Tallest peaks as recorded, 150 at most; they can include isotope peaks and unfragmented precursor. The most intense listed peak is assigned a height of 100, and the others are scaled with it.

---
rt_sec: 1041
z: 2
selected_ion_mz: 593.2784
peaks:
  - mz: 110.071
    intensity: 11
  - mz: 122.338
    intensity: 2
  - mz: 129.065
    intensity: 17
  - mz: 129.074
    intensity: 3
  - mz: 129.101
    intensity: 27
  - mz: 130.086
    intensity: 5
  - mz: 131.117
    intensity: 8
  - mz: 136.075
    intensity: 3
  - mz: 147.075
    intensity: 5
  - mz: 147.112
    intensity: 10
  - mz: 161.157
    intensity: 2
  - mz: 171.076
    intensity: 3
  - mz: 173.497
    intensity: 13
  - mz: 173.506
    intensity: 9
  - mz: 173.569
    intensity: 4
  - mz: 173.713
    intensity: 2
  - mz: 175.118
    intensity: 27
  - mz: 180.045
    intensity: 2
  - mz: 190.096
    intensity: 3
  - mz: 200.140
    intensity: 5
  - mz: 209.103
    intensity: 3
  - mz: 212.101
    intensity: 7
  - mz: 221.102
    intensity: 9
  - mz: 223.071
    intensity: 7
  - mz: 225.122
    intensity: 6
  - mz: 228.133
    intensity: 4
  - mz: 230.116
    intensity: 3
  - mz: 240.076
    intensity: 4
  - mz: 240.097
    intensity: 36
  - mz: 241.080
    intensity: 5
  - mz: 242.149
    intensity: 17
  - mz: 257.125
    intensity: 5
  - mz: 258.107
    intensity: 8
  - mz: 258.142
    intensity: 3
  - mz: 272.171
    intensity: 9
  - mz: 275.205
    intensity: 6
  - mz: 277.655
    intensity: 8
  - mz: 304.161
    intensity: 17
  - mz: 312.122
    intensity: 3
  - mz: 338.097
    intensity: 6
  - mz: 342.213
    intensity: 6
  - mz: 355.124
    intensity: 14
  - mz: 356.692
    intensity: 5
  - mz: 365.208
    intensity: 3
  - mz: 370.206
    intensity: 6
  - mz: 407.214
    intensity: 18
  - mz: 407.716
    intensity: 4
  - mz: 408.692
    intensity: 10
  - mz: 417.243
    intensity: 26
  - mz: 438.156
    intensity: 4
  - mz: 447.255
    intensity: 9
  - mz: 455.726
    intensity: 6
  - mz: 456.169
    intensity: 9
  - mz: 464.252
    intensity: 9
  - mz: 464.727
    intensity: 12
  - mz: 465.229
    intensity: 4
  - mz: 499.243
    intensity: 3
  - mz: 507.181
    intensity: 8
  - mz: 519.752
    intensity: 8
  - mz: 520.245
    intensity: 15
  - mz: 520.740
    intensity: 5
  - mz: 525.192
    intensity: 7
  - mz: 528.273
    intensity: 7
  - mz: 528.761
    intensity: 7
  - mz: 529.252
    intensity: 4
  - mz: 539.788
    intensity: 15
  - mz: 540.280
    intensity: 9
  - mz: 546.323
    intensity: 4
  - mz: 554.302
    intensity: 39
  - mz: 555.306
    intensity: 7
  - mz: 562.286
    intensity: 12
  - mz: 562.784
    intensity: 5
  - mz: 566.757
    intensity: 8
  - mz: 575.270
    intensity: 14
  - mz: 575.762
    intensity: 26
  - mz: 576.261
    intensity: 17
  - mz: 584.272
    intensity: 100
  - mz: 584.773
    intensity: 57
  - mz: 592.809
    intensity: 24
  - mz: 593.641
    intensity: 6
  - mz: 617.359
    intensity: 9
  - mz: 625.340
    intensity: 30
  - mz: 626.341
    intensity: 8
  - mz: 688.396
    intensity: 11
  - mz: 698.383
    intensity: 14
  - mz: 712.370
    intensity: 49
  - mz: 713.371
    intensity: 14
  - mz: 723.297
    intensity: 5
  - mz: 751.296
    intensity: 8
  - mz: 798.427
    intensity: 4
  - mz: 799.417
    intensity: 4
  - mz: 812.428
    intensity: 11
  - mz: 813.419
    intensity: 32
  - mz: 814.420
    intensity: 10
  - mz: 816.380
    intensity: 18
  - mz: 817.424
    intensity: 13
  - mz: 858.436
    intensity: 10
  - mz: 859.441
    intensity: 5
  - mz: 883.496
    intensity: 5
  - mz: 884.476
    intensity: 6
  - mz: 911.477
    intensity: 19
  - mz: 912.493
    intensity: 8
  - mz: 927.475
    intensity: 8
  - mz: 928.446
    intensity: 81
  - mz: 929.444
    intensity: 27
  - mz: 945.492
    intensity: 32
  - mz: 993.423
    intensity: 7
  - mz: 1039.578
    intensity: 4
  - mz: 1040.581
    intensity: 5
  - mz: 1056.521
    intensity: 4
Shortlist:
1. EQDTSAHLER (firm)
PTMs: none
Formula: C47H76N16O20
Mass error: +0.1 ppm
Explained intensity: 53%
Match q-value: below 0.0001
Precursor neutral mass: 1184.542 Da
Ions assigned: 110.071 is imm(H), 175.118 is y1, 209.103 is internal-AH, 230.116 is a2, 240.097 is b2-H2O, 241.080 is b2-NH3, 258.107 is b2, 304.161 is y2, 355.124 is b3-H2O, 356.692 is y6(2+), 407.214 is y7(2+), 407.716 is y7(2+) M+1, 417.243 is y3, 455.726 is y8-H2O(2+), 456.169 is b4-H2O, 464.727 is y8(2+), 465.229 is y8(2+) M+1, 519.752 is y9-H2O(2+), 520.245 is y9-NH3(2+), 528.761 is y9(2+), 554.302 is y4, 555.306 is y4 M+1, 584.272 is p-H2O(2+), 584.773 is p-H2O(2+) M+1, 625.340 is y5, 626.341 is y5 M+1, 712.370 is y6, 713.371 is y6 M+1, 751.296 is b7-H2O, 813.419 is y7, 814.420 is y7 M+1, 928.446 is y8, 929.444 is y8 M+1, 993.423 is b9-H2O

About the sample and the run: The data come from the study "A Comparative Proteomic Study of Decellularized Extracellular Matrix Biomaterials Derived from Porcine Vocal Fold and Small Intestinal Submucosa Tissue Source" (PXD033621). The material is from Sus scrofa. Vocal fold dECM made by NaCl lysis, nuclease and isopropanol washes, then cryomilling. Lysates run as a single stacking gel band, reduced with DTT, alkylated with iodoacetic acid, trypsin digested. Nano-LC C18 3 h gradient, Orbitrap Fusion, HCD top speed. Experimental condition: material: vocal fold; treatment: native (not decellularized). Proteolysis: trypsin. Run on Orbitrap Fusion.